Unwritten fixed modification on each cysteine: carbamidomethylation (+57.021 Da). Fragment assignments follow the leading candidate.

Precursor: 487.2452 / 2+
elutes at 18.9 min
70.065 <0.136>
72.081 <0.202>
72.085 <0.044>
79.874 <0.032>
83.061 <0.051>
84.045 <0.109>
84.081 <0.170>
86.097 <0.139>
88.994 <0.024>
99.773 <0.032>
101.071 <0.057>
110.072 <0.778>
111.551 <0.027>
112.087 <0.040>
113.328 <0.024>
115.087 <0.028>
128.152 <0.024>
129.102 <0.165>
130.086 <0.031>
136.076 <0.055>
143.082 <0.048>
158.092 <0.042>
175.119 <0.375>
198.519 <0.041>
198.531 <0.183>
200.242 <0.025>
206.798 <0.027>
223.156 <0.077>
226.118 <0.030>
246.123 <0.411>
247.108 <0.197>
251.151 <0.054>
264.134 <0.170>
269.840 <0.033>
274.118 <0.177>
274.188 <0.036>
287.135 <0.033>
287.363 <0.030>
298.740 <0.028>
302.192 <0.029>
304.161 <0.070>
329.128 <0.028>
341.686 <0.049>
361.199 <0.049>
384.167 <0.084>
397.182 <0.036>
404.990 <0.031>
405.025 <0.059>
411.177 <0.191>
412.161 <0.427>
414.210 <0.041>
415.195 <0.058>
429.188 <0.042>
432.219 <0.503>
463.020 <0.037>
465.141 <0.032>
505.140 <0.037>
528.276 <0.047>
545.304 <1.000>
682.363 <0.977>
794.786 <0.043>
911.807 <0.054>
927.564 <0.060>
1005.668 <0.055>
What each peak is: y4 = 545.30, y5 = 682.36, immonium H = 110.07, y3 = 432.22, b3-NH3 = 412.16, y1 = 175.12, b3-H2O = 411.18, b2-H2O = 274.12, a2 = 264.13, immonium L/I = 86.10, immonium E-H2O = 84.05, int(HI-CO) = 223.16, y2 = 304.16, y3-NH3 = 415.20, a1 = 101.07, immonium Y = 136.08, int(HI) = 251.15, y5^2 = 341.69, y4-NH3 = 528.28, y1-NH3 = 158.09, b3 = 429.19, y3-H2O = 414.21, immonium R-NH3 = 112.09, y2-NH3 = 287.14
Top candidate: QYHIQER [0.99]
Elemental formula: C42H64N14O13; Calculated monoisotopic mass: 972.4777 Da; Mass error: -1.9 ppm; Matched intensity: 67%; Taxon: Schistosoma mansoni; Stretches of unproven order: Q1-Y2

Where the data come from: Sample origin: Schistosoma mansoni. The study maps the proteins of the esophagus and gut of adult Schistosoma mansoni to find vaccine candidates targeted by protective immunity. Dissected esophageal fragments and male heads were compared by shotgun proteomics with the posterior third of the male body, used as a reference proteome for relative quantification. Experimental condition: material: esophageal fragment; time: adult, 45 days after mouse infection. Digestion was done with trypsin.